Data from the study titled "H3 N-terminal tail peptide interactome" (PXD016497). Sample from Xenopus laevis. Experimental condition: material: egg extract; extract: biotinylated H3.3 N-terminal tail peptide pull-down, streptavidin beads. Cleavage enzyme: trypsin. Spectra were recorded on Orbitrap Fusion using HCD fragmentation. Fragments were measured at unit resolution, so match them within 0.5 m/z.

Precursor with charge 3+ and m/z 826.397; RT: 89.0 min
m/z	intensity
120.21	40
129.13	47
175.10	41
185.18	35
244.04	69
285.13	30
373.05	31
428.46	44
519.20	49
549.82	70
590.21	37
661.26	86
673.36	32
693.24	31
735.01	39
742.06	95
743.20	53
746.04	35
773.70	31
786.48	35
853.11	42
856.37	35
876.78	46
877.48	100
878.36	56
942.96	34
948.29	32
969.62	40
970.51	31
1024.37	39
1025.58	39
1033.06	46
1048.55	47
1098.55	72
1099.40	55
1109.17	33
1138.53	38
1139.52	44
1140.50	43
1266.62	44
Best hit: HFTENLLNELQNFSEAASEQR
Confidence: firm
Also possible: none
Elemental formula: C106H161N31O38 | Monoisotopic mass: 2476.1619 Da | Explained intensity: 47% | Bonds covered: 12 of 20 | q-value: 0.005 | Order taken from the database: H1-F2, T3-L7, S14-E15, S18-Q20
Peak labels:
877.48: y8
661.26: y6
1098.55: b9
549.82: b9^2
878.36: y8 13C
1099.40: b9 13C
519.20: y4
1266.62: y11
428.46: b7^2
175.10: y1
120.21: F immonium
969.62: b8
1024.37: y9
1138.53: y10
590.21: y5
970.51: b8 13C
285.13: b2